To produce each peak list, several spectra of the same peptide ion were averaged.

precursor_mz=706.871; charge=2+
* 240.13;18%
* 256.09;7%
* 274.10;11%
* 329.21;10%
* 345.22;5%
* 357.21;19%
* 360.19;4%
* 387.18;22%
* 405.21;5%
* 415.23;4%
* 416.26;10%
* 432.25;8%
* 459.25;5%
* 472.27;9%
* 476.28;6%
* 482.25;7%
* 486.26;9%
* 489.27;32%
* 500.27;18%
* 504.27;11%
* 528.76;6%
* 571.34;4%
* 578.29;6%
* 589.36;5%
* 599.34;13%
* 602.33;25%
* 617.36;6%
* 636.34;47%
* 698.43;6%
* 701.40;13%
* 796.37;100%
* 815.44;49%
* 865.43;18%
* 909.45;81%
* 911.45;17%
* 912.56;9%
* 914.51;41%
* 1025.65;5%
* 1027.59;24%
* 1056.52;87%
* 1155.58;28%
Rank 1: ASVVFLC[Carbamidomethyl]FGSIGR - high
Modifications: carbamidomethylation on C7
Theoretical neutral mass: 1411.7282 Da
Cleavages seen: 8 of 12
Fragment assignments:
796.37: y7+
1056.52: y9+
909.45: y8+
636.34: y6+
489.27: y5+
1155.58: y10+
357.21: b4+
240.13: b3-H2O+
599.34: b6-H2O+
504.27: b5+
329.21: a4+
486.26: b5-H2O+
432.25: y4+
476.28: a5+
617.36: b6+
528.76: y9++
578.29: y10++
405.21: internal-FGSI
345.22: y3+
589.36: a6+
415.23: y4-NH3+

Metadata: Biological source: Zea mays. Fragmentation mode: CID.